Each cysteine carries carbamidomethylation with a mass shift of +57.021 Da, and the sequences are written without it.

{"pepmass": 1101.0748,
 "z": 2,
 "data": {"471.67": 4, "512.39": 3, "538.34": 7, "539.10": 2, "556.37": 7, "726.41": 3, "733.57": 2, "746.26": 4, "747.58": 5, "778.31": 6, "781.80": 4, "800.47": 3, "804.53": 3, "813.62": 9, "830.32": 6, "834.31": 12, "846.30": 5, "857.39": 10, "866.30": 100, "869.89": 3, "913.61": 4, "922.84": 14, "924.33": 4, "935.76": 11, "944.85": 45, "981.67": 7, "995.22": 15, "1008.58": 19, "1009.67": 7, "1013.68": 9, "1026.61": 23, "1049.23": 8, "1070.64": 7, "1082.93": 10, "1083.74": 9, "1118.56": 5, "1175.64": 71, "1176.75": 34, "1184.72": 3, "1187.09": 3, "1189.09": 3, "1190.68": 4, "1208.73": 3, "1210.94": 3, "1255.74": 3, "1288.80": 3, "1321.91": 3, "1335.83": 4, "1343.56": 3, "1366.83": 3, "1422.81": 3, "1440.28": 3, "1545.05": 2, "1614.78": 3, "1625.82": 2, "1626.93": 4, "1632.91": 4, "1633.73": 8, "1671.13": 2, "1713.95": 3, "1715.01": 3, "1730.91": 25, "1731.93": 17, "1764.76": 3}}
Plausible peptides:
- [+26.0157]-ALFLPPM[+15.9949]TLPPHGPAAGGSVAAS (confidence 0.35)
Peak assignments: y19++ 866.30, b8 913.61, y20++ 922.84, y12 981.67, b9-H2O 1008.58, b9-H2O isotope 1009.67, b9 1026.61, y14 1175.64, y14 isotope 1176.75, y15 1288.80, y18 1633.73, y19 1730.91, y19 isotope 1731.93

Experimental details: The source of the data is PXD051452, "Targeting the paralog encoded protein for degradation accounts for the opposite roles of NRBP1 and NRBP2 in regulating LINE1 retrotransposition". Sampled organism(s): Homo sapiens. The sample: strain: MCF-7; material: cells; extract: immunoprecipitate, in-gel trypsin digest. Digestion enzyme: trypsin. Fragment masses are of low resolution, good to about 0.5 m/z.